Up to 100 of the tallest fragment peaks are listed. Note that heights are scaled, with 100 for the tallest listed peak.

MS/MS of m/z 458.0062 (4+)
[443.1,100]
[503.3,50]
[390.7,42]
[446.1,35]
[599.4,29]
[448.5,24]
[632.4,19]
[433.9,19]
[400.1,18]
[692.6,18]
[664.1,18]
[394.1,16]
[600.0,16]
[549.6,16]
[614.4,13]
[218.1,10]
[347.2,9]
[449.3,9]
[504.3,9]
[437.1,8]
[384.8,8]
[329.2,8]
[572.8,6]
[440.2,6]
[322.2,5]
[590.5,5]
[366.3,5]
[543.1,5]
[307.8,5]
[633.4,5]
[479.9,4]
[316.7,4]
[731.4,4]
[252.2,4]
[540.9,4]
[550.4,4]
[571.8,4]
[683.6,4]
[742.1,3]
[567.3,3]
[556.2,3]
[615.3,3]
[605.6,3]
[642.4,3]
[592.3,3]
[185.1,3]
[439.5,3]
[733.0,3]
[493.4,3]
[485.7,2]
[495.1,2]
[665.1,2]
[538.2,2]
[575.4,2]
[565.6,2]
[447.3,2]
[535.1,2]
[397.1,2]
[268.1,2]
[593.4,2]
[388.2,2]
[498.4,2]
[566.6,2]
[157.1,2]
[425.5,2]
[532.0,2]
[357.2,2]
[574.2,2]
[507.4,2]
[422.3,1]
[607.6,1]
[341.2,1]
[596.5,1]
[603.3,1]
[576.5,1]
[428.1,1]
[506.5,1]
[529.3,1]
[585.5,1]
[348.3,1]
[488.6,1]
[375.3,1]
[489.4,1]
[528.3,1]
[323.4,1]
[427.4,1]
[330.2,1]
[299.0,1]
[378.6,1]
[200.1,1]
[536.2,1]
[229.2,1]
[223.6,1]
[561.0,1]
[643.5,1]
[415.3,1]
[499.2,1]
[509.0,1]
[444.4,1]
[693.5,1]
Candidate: LAEEIKKGAASVEGVEAK (99%)
Modified residues: none | Elemental formula: C79H137N21O28 | Theoretical neutral mass: 1827.9942 Da | Intensity explained: 52% | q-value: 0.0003 | Taxon: Pisum sativum | Neutral mass: 1827.996 Da
Interpreted peaks: 185.1 (b2) | 218.1 (y2) | 329.2 (y3-H2O) | 347.2 (y3) | 400.1 (b12^3) | 443.1 (b4 or b13^3) | 446.1 (y4) | 447.3 (y4+i) | 503.3 (y5) | 504.3 (y5+i) | 556.2 (b5) | 599.4 (b12^2) | 614.4 (y6-H2O) | 632.4 (y6) | 633.4 (y6+i) | 664.1 (b13^2) | 692.6 (b14^2) | 731.4 (y7)

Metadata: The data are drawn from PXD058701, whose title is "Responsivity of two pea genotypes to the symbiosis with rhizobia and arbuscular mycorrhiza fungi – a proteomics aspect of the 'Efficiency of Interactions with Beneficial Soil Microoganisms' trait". Source species: Lathyrus oleraceus. Sample details: strain: k-3358 (low responsive); material: root; treatment: non-inoculated control; time: 4 weeks growth; medium: non-sterile soil. Digestion was done with trypsin. The instrument was LTQ Orbitrap, and the fragmentation method was CID. MS2 resolution: low (0.5 m/z tolerance).